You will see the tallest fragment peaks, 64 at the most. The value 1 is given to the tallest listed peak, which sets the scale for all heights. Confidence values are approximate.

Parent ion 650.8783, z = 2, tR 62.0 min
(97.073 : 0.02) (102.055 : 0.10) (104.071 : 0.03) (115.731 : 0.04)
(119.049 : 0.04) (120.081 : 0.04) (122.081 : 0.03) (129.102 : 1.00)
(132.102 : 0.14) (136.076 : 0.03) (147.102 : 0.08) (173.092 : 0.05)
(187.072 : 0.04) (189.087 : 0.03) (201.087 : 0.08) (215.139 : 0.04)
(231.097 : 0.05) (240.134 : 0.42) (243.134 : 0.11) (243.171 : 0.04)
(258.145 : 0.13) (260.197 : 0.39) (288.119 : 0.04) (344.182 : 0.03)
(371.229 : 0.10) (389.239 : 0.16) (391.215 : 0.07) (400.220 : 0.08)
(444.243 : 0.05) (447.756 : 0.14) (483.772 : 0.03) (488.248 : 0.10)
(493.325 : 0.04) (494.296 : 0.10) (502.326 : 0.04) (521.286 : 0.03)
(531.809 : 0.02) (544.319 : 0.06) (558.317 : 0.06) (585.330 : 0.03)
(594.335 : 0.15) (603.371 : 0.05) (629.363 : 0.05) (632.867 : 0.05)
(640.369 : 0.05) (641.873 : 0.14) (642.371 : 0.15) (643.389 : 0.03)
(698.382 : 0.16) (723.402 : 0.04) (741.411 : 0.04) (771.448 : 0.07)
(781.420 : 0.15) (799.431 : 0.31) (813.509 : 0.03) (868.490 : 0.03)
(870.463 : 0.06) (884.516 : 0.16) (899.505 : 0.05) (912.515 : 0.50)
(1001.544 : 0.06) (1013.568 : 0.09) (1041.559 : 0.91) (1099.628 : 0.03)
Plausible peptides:
* RETTPLTIEKL: 99%
PTMs: none
Calculated mass: 1299.7398 Da
Mass error: +1.7 ppm
Backbone bonds with an ion: 6 of 10
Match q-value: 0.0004
Species: Homo sapiens
Observed mass: 1299.742 Da
Peak labels:
- y1, 132.102
- y2, 260.197
- y3, 389.239
- y4, 502.326
- y5, 603.371
- y7, 813.509
- b4, 488.248
- b6, 698.382
- b7, 799.431
- b7²⁺, 400.220
- b8, 912.515
- b9, 1041.559
- b9²⁺, 521.286
- b10²⁺, 585.330
- y2-NH3, 243.171
- y3-H2O, 371.229
- b7-H2O, 781.420
- b7-H2O²⁺, 391.215
- b8-H2O²⁺, 447.756
- a8, 884.516
- a9, 1013.568
- precursor-H2O²⁺, 641.873
- precursor-NH3²⁺, 642.371
- int(LT), 215.139
- int(ET), 231.097
- int(EK-H2O), 240.134
- int(IE), 243.134
- int(EK), 258.145
- int(TIE), 344.182
- imm. E, 102.055

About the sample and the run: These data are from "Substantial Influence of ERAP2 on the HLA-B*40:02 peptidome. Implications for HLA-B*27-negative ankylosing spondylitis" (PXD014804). Sample source (organism): Homo sapiens. The sample: strain: HMy2.C1R transfected with HLA-B*40:02; material: B lymphoblastoid cells; extract: HLA class I-bound peptides (W6/32 immunoaffinity, acid elution). The analysis was done without digesting the sample with a protease. The peptide ions were fragmented by HCD; the mass spectrometer was Q Exactive.